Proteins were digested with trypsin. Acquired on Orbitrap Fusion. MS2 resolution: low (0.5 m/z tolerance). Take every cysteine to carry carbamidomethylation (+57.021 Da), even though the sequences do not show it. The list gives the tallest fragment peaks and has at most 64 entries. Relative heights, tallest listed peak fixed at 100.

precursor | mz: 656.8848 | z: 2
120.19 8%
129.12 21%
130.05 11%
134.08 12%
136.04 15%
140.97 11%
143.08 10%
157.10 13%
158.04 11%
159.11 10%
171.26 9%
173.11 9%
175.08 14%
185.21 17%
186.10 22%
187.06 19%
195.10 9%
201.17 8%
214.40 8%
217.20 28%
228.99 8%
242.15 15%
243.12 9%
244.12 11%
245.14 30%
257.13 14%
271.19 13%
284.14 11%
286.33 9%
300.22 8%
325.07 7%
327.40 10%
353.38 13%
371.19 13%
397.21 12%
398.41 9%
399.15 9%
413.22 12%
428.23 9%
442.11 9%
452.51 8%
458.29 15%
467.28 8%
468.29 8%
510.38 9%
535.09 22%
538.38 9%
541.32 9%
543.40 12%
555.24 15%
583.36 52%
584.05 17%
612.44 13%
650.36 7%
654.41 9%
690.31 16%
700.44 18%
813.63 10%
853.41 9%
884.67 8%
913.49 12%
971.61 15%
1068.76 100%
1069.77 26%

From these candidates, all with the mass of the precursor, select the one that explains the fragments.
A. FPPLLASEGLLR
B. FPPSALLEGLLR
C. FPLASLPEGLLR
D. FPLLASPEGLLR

B, FPPSALLEGLLR. Matched b and y ions stand at 7 for A, 10 for B, 8 for C and 6 for D.

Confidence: 0.99
Annotation: y1 (175.08), y4 (458.29), y6 (700.44), y7 (813.63), y8 (884.67), y9 (971.61), y10 (1068.76), y11++ (583.36), b2 (245.14), y1-H2O (157.10), y2-NH3 (271.19), b3-NH3 (325.07), a2 (217.20), y10 isotope (1069.77)